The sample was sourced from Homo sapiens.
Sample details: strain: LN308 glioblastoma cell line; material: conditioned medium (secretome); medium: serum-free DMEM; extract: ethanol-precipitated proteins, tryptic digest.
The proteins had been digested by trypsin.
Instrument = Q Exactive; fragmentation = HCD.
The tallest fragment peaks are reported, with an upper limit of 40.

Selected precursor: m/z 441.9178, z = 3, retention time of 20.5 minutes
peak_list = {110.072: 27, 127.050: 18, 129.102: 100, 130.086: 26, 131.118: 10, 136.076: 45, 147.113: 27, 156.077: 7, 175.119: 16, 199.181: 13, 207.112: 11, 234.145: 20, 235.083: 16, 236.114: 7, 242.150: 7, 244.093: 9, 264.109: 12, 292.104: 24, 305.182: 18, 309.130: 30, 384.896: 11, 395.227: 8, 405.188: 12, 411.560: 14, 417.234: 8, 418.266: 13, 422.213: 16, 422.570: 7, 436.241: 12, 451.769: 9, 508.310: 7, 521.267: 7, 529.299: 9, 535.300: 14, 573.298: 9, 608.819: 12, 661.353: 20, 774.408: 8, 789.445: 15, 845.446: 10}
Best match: [Carbamidomethyl]-NHIIKDQLASK
Conf.: 0.45
Alternative assignments: NH[Carbamidomethyl]IIKDQLASK (confidence 0.30); something unlisted (confidence 0.25)
Same sequence; the site is what is uncertain.
Identified fragments, assuming the first: y1-H2O 129.10 | b2 309.13 | y1 147.11 | imm(H) 110.07 | y1-NH3 130.09 | b2-NH3 292.10 | y2 234.15 | y6 661.35 | y3 305.18 | b3 422.21 | y7 789.45 | b4 535.30 | y4 418.27 | p-NH3^3+ 436.24 | b3-NH3 405.19 | y10^3+ 384.90 | DQ internal 244.09 | y8^2+ 451.77 | y5-NH3 529.30 | y7^2+ 395.23 | QL internal 242.15 | y9^2+ 508.31